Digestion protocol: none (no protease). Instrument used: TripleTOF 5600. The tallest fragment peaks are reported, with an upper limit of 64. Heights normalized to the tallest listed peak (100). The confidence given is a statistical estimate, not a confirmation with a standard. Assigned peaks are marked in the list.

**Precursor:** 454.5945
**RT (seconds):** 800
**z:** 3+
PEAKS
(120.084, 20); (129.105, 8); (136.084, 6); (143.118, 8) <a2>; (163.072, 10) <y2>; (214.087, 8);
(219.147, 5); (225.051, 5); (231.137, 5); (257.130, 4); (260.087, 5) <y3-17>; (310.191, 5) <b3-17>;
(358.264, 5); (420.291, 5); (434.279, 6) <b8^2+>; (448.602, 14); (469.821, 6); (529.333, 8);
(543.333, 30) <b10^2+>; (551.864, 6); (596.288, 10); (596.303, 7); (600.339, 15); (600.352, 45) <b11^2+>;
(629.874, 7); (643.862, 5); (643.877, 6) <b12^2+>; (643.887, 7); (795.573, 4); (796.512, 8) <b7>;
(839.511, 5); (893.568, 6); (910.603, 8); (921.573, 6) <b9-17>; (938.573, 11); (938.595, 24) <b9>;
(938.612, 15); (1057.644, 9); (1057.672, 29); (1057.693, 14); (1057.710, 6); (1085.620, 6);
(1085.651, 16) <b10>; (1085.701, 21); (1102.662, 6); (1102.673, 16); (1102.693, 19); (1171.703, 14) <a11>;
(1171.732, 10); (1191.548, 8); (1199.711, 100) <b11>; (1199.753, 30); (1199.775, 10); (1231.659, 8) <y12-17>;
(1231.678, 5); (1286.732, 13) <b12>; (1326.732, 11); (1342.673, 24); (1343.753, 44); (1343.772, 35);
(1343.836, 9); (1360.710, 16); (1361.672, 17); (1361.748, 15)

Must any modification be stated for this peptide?
No reportable modification.

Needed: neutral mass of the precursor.
The m/z less the proton mass (1.00728), all multiplied by 3, is 1360.762 Da.

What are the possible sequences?
IGRLVTRAAFNSG
Probability correct: 99%